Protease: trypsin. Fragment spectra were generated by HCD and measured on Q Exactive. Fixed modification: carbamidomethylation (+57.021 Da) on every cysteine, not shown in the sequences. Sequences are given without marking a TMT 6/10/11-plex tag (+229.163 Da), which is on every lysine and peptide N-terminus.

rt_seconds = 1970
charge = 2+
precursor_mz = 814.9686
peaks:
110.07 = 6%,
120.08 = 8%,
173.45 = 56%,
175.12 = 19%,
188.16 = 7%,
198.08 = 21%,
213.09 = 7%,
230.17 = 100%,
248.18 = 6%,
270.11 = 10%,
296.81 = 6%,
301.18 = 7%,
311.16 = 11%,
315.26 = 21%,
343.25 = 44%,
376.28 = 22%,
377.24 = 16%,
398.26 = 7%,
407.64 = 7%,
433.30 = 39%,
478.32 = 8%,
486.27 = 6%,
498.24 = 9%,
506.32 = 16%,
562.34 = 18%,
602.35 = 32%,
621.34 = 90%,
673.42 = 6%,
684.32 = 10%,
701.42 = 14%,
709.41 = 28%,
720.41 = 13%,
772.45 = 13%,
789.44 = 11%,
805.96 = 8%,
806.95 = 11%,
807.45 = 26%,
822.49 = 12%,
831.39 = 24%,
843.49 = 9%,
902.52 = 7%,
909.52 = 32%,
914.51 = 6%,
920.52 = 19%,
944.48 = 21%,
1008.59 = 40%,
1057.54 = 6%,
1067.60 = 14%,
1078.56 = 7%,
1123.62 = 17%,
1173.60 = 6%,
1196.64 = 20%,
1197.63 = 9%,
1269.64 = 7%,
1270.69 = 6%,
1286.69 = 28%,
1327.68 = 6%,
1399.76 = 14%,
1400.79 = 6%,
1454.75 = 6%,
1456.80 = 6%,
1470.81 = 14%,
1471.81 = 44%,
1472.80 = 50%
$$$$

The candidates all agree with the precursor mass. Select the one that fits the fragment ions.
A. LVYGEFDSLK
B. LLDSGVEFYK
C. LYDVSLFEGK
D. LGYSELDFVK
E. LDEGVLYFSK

C, that is, LYDVSLFEGK. In terms of matched b and y ions, the counts are 3 for A, 6 for B, 17 for C, 3 for D and 3 for E.

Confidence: secure, 99%
Annotation: Imm-F 120.08, cleaved tag 230.17, a1 315.26, b1 343.25, y1 376.28, y2 433.30, a2 478.32, b2 506.32, y3 562.34, b3 621.34, y4 709.41, b4 720.41, b5-18 789.44, precursor-18(2+) 805.96, b5 807.45, y5 822.49, b6-18 902.52, y6 909.52, b6 920.52, y7 1008.59, b7 1067.60, y8 1123.62, b8 1196.64, y9-17 1269.64, y9 1286.69